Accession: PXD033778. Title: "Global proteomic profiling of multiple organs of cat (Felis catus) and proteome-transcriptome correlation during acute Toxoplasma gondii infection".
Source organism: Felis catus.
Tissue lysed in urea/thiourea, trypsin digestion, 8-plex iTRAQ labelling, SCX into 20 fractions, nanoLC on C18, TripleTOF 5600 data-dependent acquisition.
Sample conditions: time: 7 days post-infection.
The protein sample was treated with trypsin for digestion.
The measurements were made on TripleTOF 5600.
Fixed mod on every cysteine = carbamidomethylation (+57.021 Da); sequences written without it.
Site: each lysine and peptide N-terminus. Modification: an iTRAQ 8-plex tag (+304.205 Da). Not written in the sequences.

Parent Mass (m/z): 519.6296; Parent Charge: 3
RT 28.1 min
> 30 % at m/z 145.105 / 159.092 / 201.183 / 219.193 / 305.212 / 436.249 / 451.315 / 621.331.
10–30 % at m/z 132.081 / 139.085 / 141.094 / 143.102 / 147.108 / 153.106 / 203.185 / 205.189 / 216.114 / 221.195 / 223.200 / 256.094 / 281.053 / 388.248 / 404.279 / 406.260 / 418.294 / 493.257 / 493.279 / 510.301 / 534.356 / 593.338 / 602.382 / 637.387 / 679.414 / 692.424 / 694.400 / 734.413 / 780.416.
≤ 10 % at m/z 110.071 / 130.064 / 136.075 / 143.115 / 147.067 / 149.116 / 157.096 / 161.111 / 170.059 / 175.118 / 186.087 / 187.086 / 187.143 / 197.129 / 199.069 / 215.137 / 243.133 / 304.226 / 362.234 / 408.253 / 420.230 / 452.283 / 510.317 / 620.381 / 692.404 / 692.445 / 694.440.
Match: MGQLEGWK
ID confidence: firm, 99%
Also possible: none found
Modifications: only the fixed ones | Error: +1.8 ppm | Bond coverage: 6 of 7 | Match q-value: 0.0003 | From protein: NADH dehydrogenase [ubiquinone] 1 alpha subcomplex subunit 11 (TAFA5, A0ABI7ZVF5) | Protein positions: 214-221 | Order taken from the database: E5-G6
Assigned peaks:
159.092,immonium W
305.212,intact tag
408.253,a1
436.249,b1
451.315,y1
493.279,b2
593.338,a3
620.381,y2-NH3
621.331,b3
637.387,y2
734.413,b4